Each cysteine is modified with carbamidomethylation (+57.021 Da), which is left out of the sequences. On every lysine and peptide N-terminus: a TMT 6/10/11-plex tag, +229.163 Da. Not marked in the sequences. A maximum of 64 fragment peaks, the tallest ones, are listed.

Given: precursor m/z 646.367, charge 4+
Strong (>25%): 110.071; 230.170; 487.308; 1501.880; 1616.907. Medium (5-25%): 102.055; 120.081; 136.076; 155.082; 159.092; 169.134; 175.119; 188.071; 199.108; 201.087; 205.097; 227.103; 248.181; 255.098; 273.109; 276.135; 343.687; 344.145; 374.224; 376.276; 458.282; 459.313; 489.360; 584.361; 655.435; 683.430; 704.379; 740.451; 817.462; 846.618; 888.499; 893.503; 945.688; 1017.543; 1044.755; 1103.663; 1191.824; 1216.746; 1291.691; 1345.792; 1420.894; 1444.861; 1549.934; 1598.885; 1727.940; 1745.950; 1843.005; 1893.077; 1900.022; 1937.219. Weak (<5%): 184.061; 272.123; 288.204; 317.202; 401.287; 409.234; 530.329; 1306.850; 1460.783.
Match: SGLPVGPEN[+0.9840]GVELSKEELIR - 0.95
Calculated mass: 2581.4369 Da | Explained intensity: 62% | Cleavages seen: 17 of 19 | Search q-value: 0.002 | From protein: Signal recognition particle receptor subunit alpha (SRPRA, P08240) | Location: 192-211 | Taxon: Homo sapiens | Order not shown by the fragments: S14-E16
Interpreted peaks: 175.12 is y1 | 288.20 is y2 | 401.29 is y3 | 530.33 is y4 | 1103.66 is y7 | 1216.75 is y8 | 1345.79 is y9 | 1444.86 is y10 | 1501.88 is y11 | 1616.91 is y12 | 1745.95 is y13 | 1843.01 is y14 | 1900.02 is y15 | 317.20 is b1 | 374.22 is b2 | 487.31 is b3 | 584.36 is b4 | 683.43 is b5 | 740.45 is b6 | 1598.89 is y12-H2O | 1727.94 is y13-H2O | 459.31 is a3 | 655.44 is a5 | 155.08 is internal GP | 199.11 is internal PE-CO | 227.10 is internal PE | 272.12 is internal N[+0.9840]GV | 102.06 is immonium E | 230.17 is cleaved tag

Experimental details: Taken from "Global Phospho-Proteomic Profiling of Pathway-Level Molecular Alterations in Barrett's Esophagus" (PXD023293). The biological material was derived from Homo sapiens. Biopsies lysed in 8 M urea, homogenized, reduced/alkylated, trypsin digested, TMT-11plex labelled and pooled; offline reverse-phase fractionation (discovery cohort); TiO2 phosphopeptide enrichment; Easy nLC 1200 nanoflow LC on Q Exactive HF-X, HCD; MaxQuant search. The sample: material: esophageal biopsy; multiplexed: Barrett's esophagus, paired adjacent normal and non-Barrett's control biopsies. Cleaved with trypsin. Acquired on Q Exactive HF-X. Fragment m/z values are singly charged equivalents where a charge could be assigned, and as recorded otherwise.